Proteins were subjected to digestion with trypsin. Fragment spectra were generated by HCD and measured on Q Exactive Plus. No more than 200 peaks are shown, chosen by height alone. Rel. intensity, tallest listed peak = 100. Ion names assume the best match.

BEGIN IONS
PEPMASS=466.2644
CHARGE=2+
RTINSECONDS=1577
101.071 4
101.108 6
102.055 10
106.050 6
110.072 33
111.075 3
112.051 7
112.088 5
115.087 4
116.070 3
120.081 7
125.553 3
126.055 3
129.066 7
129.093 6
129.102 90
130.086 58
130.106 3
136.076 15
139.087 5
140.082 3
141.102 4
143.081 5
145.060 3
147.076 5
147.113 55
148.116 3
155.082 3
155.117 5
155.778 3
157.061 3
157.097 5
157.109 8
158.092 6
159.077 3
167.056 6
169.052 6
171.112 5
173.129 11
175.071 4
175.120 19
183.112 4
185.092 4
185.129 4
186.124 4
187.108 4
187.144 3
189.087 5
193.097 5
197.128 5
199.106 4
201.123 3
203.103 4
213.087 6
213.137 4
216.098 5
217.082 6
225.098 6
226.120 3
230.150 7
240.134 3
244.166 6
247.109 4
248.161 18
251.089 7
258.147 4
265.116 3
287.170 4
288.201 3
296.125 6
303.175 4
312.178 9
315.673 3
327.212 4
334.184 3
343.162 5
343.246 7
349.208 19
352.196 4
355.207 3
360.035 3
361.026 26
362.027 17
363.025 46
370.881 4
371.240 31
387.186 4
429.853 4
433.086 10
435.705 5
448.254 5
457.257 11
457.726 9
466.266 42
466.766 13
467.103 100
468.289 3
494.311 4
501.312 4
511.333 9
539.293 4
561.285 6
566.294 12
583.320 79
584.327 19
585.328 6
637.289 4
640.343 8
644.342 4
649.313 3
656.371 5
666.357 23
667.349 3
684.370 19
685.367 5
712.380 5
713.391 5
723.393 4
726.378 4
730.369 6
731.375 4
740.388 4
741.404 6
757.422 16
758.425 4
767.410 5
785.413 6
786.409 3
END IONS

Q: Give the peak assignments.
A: 147.113 = y1; 248.161 = y2; 349.208 = y3; 561.285 = y5; 371.240 = b3; 468.289 = b4; 583.320 = b5; 684.370 = b6; 785.413 = b7; 129.102 = y1-H2O; 130.086 = y1-NH3; 230.150 = y2-H2O; 566.294 = b5-NH3; 666.357 = b6-H2O; 767.410 = b7-H2O; 343.246 = a3; 656.371 = a6; 757.422 = a7; 457.257 = precursor-H2O++; 466.266 = precursor++; 101.108 = immonium K; 112.088 = immonium R-NH3; 130.106 = y1-H2O 13C; 148.116 = y1 13C; 466.766 = precursor++ 13C; 584.327 = b5 13C; 585.328 = b5 13C2; 758.425 = a7 13C

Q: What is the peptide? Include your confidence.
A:
* RTLPDTTK, probability 95%

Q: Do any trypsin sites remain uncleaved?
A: The count is 1, after R1.

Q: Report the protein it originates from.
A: Large ribosomal subunit protein uL10c (RPL10, Q9FY50), residues 83 to 90; it is shared, with other genes numbering 1.

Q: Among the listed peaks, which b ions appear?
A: b3, b4, b5, b6 and b7.

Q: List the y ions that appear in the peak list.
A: y1, y2, y3 and y5.